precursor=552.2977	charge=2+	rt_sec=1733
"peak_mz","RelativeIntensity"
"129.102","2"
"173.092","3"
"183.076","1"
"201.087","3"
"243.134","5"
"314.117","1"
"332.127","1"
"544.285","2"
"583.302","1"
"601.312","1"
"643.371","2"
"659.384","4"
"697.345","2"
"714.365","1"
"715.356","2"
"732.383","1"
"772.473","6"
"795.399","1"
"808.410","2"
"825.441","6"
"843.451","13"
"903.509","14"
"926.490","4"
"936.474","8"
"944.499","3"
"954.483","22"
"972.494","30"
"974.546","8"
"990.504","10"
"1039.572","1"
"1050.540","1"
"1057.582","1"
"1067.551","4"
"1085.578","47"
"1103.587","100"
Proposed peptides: {"EAMLRNKEL": 0.99}
Formula: C46H82N14O15S
Calculated mass: 1102.5805 Da
Error: +0.3 ppm
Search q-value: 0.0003
Fragment ions: 659.384 is y5; 772.473 is y6 +L; 903.509 is y7 +M; 974.546 is y8 +A; 201.087 is b2 +EA; 332.127 is b3 +M; 601.312 is b5 +LR; 715.356 is b6 +N; 843.451 is b7 +K; 972.494 is b8 +E; 243.134 is y2-H2O; 183.076 is b2-H2O; 314.117 is b3-H2O; 583.302 is b5-H2O; 697.345 is b6-H2O; 825.441 is b7-H2O; 954.483 is b8-H2O; 173.092 is a2; 944.499 is a8; 1103.587 is parent

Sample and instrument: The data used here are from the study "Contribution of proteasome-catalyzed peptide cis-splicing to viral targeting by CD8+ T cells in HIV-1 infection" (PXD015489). Organism(s): Homo sapiens. No protease digestion was performed before the peptides were measured. Acquisition instrument: Orbitrap Fusion Lumos.